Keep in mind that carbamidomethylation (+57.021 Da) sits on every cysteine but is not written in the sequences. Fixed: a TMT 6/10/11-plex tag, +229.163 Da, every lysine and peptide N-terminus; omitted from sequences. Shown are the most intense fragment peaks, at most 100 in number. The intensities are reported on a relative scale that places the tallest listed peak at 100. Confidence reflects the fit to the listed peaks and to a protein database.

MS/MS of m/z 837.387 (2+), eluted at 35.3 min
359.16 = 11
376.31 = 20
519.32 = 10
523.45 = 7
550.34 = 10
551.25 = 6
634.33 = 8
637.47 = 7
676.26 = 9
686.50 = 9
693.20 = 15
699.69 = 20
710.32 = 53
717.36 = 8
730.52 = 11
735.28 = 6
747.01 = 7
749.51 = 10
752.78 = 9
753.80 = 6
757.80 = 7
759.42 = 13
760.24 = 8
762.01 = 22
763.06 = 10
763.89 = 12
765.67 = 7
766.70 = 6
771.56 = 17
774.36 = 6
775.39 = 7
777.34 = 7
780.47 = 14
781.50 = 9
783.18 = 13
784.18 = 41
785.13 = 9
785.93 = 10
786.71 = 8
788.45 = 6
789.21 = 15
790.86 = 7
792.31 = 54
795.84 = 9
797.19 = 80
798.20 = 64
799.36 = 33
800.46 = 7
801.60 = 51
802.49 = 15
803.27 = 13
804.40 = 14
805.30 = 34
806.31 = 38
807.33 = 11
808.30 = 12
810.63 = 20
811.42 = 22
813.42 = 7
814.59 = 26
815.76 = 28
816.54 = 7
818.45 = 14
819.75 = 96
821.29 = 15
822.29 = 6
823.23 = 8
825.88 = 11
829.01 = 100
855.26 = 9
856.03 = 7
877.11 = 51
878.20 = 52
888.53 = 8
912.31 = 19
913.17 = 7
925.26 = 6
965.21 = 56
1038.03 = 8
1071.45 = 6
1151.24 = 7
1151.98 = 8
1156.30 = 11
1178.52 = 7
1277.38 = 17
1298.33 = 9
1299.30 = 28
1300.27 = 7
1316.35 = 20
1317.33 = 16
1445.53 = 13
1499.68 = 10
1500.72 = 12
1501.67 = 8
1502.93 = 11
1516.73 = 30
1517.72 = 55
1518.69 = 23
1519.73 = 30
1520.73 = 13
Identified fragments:
376.31	y1 +K
797.19	y4 +CNF
912.31	y5 +D
762.01	b4
877.11	b5 +D
1151.24	b7 +CN
1298.33	b8 +F
359.16	b1 or y1-NH3
829.01	precursor-NH3++
763.06	b4 iso1
913.17	y5 iso1
Likeliest peptide: ECNEDCNFK (probable)
Formula: C63[13C]8H110N16[15N]2O24S2; Theoretical neutral mass: 1672.7591 Da; Matched intensity: 18%; Bond coverage: 4 of 8; Source protein: Fibroblast growth factor 7 (FGF7, P21781); Protein positions: 132-140; Taxon: Homo sapiens; Order not shown by the fragments: E1-E4, C6-N7

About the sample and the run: The sample analysed here came from Homo sapiens. The sample: run type: fraction series; material: hiPSC-derived pancreatic endocrine cells and adult pancreatic islets (mixed in TMT pool); extract: basic pH reversed-phase peptide fraction. Protein cleavage by trypsin. Fragment spectra were generated by CID and measured on Orbitrap Fusion. Fragment masses are of low resolution, good to about 0.5 m/z.